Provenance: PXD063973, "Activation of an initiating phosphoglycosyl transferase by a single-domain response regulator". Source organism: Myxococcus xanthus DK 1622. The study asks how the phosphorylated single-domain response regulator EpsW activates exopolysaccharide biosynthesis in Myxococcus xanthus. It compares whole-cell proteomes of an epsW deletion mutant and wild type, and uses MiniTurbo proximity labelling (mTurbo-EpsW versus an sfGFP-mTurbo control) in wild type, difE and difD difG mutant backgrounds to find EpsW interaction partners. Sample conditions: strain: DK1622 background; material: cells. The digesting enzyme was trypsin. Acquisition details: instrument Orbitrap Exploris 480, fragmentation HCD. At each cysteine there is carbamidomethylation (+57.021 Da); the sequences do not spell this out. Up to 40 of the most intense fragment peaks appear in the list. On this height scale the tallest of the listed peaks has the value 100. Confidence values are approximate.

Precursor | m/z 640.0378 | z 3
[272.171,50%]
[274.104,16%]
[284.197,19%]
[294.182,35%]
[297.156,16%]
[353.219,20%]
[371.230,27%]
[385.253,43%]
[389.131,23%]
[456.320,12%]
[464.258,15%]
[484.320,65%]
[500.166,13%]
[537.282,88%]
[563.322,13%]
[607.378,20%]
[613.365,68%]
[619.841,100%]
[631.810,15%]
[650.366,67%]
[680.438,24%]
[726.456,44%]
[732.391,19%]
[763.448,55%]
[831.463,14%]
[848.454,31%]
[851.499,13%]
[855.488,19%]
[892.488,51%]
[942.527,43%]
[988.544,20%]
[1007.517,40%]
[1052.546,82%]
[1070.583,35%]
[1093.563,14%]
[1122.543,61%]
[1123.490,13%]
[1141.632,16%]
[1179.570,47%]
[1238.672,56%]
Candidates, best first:
1. IVSALPVPAGASELEVIPR: 99%
Mass error: -1.0 ppm; Backbone bonds with an ion: 11 of 18; Protein: Lipoprotein (MXAN_3102, Q1D7R8); Neutral mass: 1917.092 Da; Order not fixed by the main ion series: I1-A4, P6-V7, G10-A11, E15-V16, P18-R19
Peak assignments: 272.17 [y2], 297.16 [internal PAGA], 353.22 [b4-H2O], 371.23 [b4], 385.25 [y3], 456.32 [a5], 484.32 [b5], 613.37 [y5], 619.84 [y12 2+], 680.44 [b7], 726.46 [y6], 855.49 [y7], 942.53 [y8], 1070.58 [y10], 1141.63 [y11], 1238.67 [y12]
Further peaks fit a co-eluting peptide: TGNDELLGWFK, 2+, precursor 640.32. Ions: 294.18 [y2], 537.28 [y4], 650.37 [y5], 763.45 [y6], 892.49 [y7], 1007.52 [y8]